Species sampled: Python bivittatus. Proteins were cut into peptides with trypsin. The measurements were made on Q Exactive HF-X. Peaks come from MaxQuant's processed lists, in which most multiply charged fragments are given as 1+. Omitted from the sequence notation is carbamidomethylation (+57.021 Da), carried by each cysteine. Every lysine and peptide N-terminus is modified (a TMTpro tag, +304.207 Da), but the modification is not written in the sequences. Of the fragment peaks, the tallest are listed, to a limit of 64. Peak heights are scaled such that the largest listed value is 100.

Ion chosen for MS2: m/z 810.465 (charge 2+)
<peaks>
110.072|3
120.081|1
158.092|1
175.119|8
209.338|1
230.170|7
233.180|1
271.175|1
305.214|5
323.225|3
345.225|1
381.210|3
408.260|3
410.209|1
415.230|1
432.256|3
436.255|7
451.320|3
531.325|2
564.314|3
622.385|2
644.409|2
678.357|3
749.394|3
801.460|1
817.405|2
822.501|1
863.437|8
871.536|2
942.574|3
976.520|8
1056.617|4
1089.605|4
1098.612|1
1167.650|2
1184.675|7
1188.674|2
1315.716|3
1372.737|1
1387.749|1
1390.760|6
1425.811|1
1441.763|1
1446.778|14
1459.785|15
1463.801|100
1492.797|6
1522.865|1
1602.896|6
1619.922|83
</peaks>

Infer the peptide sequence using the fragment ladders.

Precursor m/z 810.465 at 2+ works out to 1618.915 Da neutral mass.

y-ion ladder, read starting at the C-terminus, from H2O plus a proton (19.018):
y1 175.119: +156.101 = R
y3 345.225: +170.106 = a gap that fits A + V, or G + L/I (order open)
y4 432.256: +87.031 = S
y5 531.325: +99.069 = V
y6 644.409: +113.084 = L/I
y8 871.536: +227.127 = a gap that fits A + R, or L/I + N, or Q + V (order open)
y9 942.574: +71.038 = A
y10 1056.617: +114.043 = N
y11 1184.675: +128.058 = Q
What remains between the final y ion and the whole peptide (MH+)? 435.25 = M with the terminal +304.21

b ladder (N-terminus first), start = proton (1.007):
b1 436.255: +435.248 = M with the terminal +304.21
b2 564.314: +128.059 = Q
b3 678.357: +114.043 = N
b4 749.394: +71.037 = A
b5 863.437: +114.043 = N
b6 976.520: +113.083 = L/I
b7 1089.605: +113.085 = L/I
b8 1188.674: +99.069 = V

That gives MQNANLLVS[170.106]R; these steps do not settle the rest. I and L are not distinguished.

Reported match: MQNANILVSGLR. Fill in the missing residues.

170.106 = GL (calculated 170.106)
Calculated mass 1618.915 Da; observed 1618.915 Da.

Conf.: 0.99
What each peak is: y1-NH3 at 158.092, y1 at 175.119, y2-NH3 at 271.175, intact tag at 305.214, y3 at 345.225, a1 at 408.260, y4-NH3 at 415.230, y4 at 432.256, b1 at 436.255, y5 at 531.325, b2 at 564.314, y6 at 644.409, b3 at 678.357, b4 at 749.394, precursor-H2O++ at 801.460, b5 at 863.437, y8 at 871.536, y9 at 942.574, b6 at 976.520, y10 at 1056.617, b7 at 1089.605, y11-NH3 at 1167.650, y11 at 1184.675, b8 at 1188.674, precursor at 1619.922